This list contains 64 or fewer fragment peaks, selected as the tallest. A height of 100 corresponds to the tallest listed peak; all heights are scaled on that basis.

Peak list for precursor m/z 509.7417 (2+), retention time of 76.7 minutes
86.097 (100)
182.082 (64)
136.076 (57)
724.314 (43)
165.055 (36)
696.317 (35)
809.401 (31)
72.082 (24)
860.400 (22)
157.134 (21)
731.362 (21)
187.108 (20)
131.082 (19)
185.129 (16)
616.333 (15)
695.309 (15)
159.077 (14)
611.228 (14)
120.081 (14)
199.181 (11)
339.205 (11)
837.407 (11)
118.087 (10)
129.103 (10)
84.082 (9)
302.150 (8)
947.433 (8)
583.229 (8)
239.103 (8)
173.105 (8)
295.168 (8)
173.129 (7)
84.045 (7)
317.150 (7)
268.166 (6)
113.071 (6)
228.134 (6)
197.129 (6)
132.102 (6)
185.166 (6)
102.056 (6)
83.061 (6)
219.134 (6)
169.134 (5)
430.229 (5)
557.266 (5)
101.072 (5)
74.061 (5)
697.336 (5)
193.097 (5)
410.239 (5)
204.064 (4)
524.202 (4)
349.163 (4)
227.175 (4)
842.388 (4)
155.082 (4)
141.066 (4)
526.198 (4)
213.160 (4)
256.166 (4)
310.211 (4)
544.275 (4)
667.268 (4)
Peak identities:
Imm-V 72.08
Imm-T 74.06
Imm-L/I 86.10
a2 131.08
Imm-Y 136.08
b2-H2O 141.07
b2 159.08
y1 182.08
y2 295.17
b5 524.20
a7 696.32
y6 697.34
b7 724.31
b8 837.41
y7-H2O 842.39
y7 860.40
y8 947.43
Leading candidate: ASYSDVTLY
Chance of being right: 99%
Other possibilities: none in contention
PTMs: none | Error: +3.3 ppm | Share of listed intensity explained: 50% | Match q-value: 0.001 | Measured neutral mass: 1017.469 Da

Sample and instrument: The biological source of the sample is Homo sapiens. The sample: extract: MHC class I immunoprecipitated peptides. No protease digestion was performed before the peptides were measured. These spectra were measured on orbitrap.